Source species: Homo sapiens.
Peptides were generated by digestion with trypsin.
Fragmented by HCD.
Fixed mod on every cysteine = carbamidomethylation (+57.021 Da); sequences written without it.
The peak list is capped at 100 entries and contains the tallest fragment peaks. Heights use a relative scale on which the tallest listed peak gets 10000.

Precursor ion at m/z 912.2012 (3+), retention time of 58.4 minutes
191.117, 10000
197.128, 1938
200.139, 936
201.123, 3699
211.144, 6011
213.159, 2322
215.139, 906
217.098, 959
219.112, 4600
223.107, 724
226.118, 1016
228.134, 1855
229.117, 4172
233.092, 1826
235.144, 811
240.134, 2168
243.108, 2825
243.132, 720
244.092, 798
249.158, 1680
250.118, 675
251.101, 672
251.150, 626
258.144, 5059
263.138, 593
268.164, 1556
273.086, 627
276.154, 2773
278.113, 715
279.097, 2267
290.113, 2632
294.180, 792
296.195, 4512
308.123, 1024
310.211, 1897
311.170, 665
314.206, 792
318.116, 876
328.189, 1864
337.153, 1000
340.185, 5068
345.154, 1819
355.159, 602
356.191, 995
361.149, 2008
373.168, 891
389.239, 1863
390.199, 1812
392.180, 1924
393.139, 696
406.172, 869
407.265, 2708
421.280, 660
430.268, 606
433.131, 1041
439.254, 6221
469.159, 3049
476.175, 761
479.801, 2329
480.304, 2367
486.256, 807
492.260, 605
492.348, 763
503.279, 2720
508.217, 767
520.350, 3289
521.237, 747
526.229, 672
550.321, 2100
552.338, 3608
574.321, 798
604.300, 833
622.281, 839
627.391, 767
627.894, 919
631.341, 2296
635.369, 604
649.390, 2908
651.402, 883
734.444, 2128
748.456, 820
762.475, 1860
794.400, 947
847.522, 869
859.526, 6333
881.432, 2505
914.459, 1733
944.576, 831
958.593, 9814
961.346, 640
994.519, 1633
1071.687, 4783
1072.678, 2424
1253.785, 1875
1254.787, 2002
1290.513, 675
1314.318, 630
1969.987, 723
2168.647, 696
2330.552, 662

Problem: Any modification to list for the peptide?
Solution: No modifications to list.

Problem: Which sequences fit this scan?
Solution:
- IPVPIPIEVIVTIIATAISYGANLEK (very strong)

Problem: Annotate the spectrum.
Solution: 276.154 (y2), 389.239 (y3), 503.279 (y4), 574.321 (y5), 631.341 (y6), 794.400 (y7), 881.432 (y8), 994.519 (y9), 211.144 (b2), 310.211 (b3), 407.265 (b4), 520.350 (b5), 859.526 (b8), 958.593 (b9), 1071.687 (b10), 258.144 (y2-H2O), 486.256 (y4-NH3), 1253.785 (b12-H2O), 243.108 (internal GAN), 290.113 (internal SYG-H2O), 294.180 (internal PVP), 296.195 (internal IVT-H2O), 308.123 (internal SYG), 314.206 (internal IVT), 340.185 (internal PIE), 356.191 (internal GANL), 406.172 (internal YGAN), 421.280 (internal PIPI), 439.254 (internal PIEV), 550.321 (internal PIPIE), 552.338 (internal PIEVI), 649.390 (internal PIPIEV), 651.402 (internal PIEVIV), 1254.787 (b12-H2O iso1)

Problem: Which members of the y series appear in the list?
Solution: y2, y3, y4, y5, y6, y7, y8 and y9.

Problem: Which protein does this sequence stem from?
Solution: Pendrin (SLC26A4, O43511), residues 296 to 321.